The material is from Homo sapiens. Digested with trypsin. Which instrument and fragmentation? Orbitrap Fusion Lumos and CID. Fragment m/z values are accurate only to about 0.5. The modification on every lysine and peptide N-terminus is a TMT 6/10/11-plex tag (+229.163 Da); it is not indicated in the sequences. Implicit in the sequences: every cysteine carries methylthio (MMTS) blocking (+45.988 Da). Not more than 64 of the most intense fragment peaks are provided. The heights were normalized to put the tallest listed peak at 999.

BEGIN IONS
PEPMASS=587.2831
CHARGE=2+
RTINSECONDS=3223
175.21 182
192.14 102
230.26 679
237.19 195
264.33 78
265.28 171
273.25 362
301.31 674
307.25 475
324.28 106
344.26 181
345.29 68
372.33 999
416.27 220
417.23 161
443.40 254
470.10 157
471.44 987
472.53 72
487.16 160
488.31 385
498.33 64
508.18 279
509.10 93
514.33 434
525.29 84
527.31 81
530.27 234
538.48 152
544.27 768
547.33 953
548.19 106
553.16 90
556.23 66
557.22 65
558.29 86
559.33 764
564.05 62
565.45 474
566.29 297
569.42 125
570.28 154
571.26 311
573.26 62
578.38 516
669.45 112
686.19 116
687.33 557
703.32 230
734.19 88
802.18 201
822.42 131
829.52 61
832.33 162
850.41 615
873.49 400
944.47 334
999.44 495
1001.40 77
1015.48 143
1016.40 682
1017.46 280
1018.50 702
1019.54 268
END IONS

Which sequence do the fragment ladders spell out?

Precursor m/z 587.2831, charge 2+, neutral mass 1172.552 Da.

y ions: C-terminus first, starting mass water plus a proton (19.018):
y1 175.21: +156.19 = R
y2 324.28: +149.07 = C(+45.99)
y3 487.16: +162.88 = Y
y5 703.32: +216.16 = a gap that could be D + T, or E + S
y6 802.18: +98.86 = V
y7 873.49: +71.31 = A
Mass difference, last y ion to MH+: 300.07 = A with the terminal +229.16

Here is the b series, read from the N-terminus and starting from a proton (1.007):
b1 301.31: +300.30 = A with the terminal +229.16
b2 372.33: +71.02 = A
b3 471.44: +99.11 = V
b5 687.33: +215.89 = a gap that could be D + T, or E + S
b6 850.41: +163.08 = Y
b7 999.44: +149.03 = C(+45.99)
Difference between MH+ less water and the last b ion: 156.11 = R

The steps fix AAV[215.89]YCR, where a mass stands for residues that they leave open.

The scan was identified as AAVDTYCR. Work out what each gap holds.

215.89: DT, 216.075 by calculation
Peptide mass: 1172.552 Da (calculated).

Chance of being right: 98%
Fragment ions:
372.33  b2+
471.44  b3+
301.31  b1+
850.41  b6+
687.33  b5+
578.38  prec-H2O++
999.44  b7+
873.49  y7+
273.25  a1+
443.40  a3+
703.32  y5+
802.18  y6+
175.21  y1+
344.26  a2+
487.16  y3+
570.28  y4-H2O+
669.45  b5-H2O+
324.28  y2+
472.53  b3+ M+1